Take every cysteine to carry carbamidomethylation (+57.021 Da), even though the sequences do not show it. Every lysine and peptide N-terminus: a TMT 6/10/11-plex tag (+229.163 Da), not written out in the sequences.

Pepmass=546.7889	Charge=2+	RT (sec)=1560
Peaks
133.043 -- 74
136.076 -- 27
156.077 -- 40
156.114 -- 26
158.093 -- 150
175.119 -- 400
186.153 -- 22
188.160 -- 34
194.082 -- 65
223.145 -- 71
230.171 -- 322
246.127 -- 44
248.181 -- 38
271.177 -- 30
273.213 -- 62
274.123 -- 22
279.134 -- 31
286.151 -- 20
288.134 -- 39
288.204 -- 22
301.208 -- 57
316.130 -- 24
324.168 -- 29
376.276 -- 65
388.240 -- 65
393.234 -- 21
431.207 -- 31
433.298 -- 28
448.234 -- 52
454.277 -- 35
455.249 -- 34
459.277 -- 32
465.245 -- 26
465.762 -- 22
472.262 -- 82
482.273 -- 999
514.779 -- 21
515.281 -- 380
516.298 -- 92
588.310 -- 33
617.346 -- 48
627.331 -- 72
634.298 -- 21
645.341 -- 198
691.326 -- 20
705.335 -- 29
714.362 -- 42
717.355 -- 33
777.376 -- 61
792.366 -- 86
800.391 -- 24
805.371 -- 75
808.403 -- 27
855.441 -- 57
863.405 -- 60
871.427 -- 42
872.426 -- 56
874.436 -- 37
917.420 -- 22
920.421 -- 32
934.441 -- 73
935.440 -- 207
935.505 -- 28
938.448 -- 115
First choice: ASAGECLR - very strong
PTMs: only the fixed ones
Monoisotopic mass: 1091.5596 Da
Error: +3.3 ppm
Explained intensity: 39%
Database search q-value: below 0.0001
Protein: SRSF protein kinase 2 (Srpk2, O54781)
Residues whose order the peaks leave open: none
Peaks accounted for: 175.119 -> y1 +R | 288.204 -> y2 +L | 448.234 -> y3 +C | 634.298 -> y5 +GE | 705.335 -> y6 +A | 792.366 -> y7 +S | 301.208 -> b1 +A | 388.240 -> b2 +S | 459.277 -> b3 +A | 516.298 -> b4 +G | 645.341 -> b5 +E | 805.371 -> b6 +C | 158.093 -> y1-NH3 | 271.177 -> y2-NH3 | 431.207 -> y3-NH3 | 627.331 -> b5-H2O | 273.213 -> a1 | 617.346 -> a5 | 777.376 -> a6 | 133.043 -> immonium C(cam) | 230.171 -> whole tag

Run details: The sample was prepared from Mus musculus. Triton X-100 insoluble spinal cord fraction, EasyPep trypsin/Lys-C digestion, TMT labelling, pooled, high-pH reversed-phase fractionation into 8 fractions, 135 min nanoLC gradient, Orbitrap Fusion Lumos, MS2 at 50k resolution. Experimental condition: material: spinal cord, Triton X-100 insoluble fraction; extract: 0.5% Triton X-100 insoluble fraction. Digest: trypsin. Spectra from Orbitrap Fusion Lumos.